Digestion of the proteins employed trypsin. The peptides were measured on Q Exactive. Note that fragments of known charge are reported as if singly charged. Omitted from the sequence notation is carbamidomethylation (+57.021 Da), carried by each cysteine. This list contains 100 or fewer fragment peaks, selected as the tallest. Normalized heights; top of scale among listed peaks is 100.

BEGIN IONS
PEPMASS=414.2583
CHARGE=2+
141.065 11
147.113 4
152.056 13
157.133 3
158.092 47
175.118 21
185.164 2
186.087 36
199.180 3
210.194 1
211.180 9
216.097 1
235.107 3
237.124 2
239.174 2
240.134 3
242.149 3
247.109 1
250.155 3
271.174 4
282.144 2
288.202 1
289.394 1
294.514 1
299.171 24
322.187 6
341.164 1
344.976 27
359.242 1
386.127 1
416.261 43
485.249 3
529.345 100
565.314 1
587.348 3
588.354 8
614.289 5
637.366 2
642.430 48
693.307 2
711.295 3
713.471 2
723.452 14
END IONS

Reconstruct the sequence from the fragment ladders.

Since the precursor at m/z 414.2583 has charge 2+, its neutral mass is 826.502 Da.

y series | from C-terminus | start H2O + H+ (19.018):
y1 175.118: +156.100 = R
y2 288.202: +113.084 = L/I
y3 359.242: +71.040 = A
y4 416.261: +57.019 = G
y5 529.345: +113.084 = L/I
y6 642.430: +113.085 = L/I
y7 713.471: +71.041 = A
Taking the last y ion from MH+ leaves 114.04 = N

b ladder (N-terminus first), start = proton (1.007):
b2 186.087: +185.080 = possibly A + N, or G + Q
b3 299.171: +113.084 = L/I

The assignment is NAILGALR, and calculation gives its mass as 826.502 Da. The mass differences alone cannot distinguish L from I.

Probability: 95%
Peak labels: 529.345 -> y5; 642.430 -> y6; 158.092 -> a2; 416.261 -> y4; 186.087 -> b2; 299.171 -> b3; 175.118 -> y1; 271.174 -> a3; 242.149 -> internal LGA; 282.144 -> b3-17; 713.471 -> y7; 359.242 -> y3; 288.202 -> y2